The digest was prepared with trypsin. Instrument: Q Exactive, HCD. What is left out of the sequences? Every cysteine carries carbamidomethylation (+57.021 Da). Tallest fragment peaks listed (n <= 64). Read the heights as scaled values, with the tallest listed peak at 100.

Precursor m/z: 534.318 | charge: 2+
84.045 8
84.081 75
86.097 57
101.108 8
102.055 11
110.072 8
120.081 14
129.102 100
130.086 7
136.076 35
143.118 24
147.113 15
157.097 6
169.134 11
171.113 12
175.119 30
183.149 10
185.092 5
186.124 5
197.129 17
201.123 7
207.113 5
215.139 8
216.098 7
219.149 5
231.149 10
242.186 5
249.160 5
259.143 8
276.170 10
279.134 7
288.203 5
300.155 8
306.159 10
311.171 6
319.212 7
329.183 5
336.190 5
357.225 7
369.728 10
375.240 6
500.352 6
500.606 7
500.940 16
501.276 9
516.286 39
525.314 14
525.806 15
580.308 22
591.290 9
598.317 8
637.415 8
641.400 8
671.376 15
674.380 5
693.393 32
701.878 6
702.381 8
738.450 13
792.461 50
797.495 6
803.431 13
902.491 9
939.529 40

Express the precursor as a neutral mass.
The calculation (m/z − 1.00728) × 2 returns 1066.621 Da.

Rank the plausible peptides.
- KFVIYIER (firm)

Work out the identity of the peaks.
84.08 -> imm. K-NH3 | 86.10 -> imm. L/I | 792.46 -> y6 | 939.53 -> y7 | 136.08 -> imm. Y | 693.39 -> y5 | 175.12 -> y1 | 580.31 -> y4 | 525.81 -> precursor-NH3++ | 525.31 -> precursor-H2O++ | 120.08 -> imm. F | 102.06 -> imm. E | 276.17 -> b2 | 84.05 -> imm. E-H2O | 101.11 -> a1 | 259.14 -> b2-NH3 | 357.23 -> b3-H2O | 375.24 -> b3

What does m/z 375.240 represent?
The peak at m/z 375.240 is b3: the first 3 residues (KFV), charge 1+.

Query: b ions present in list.
b2 and b3.